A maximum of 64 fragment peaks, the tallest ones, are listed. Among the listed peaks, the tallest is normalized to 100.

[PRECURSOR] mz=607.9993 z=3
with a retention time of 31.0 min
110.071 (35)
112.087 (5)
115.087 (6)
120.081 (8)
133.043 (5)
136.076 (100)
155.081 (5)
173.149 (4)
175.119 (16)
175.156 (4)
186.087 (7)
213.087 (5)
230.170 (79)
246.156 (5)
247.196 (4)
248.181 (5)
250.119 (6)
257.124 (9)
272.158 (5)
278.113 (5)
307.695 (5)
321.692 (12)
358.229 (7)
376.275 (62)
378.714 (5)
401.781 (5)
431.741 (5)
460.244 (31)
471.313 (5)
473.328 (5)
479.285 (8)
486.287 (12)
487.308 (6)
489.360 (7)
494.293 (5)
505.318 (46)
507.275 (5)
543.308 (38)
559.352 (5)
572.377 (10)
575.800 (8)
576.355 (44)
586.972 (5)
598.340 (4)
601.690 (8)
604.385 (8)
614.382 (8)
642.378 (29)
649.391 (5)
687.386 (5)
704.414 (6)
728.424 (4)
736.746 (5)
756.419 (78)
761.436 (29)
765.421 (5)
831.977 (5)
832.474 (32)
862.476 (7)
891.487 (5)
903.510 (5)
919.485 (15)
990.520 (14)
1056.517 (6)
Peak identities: 376.275 [y1 +K(+229.16)]; 505.318 [y2 +E]; 576.355 [y3 +A]; 704.414 [y4 +Q]; 761.436 [y5 +G]; 832.474 [y6 +A]; 903.510 [y7 +A]; 358.229 [b2 +(+229.16)-AG]; 486.287 [b3 +Q]; 543.308 [b4 +G]; 642.378 [b5 +V]; 756.419 [b6 +N]; 919.485 [b7 +Y]; 990.520 [b8 +A]; 487.308 [y2-H2O]; 687.386 [y4-NH3]; 614.382 [a5]; 728.424 [a6]; 891.487 [a7]; 186.087 [int. GQ]; 250.119 [int. NY-CO]; 257.124 [int. AGQ]; 278.113 [int. NY]; 136.076 [imm. Y]; 230.170 [cleaved tag]
Likeliest peptide: (+229.16)-AGQGVNYAAGQAEK(+229.16)
Posterior probability: 99%
Molecular formula: C73[13C]8H130N20[15N]2O25 | Share of listed intensity explained: 69% | Bonds covered: 12 of 13 | Source protein: Suprabasin (Sbsn, Q8CIT9) | Taxon: Mus musculus | Neutral mass: 1820.976 Da | Stretches of unproven order: A1-G2

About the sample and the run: Species: Mus musculus. Sample conditions: strain: C57BL/6N; sex: male and female mixed in TMT set. Protease for the digest: trypsin. Which instrument and fragmentation? Orbitrap Exploris 240 and HCD.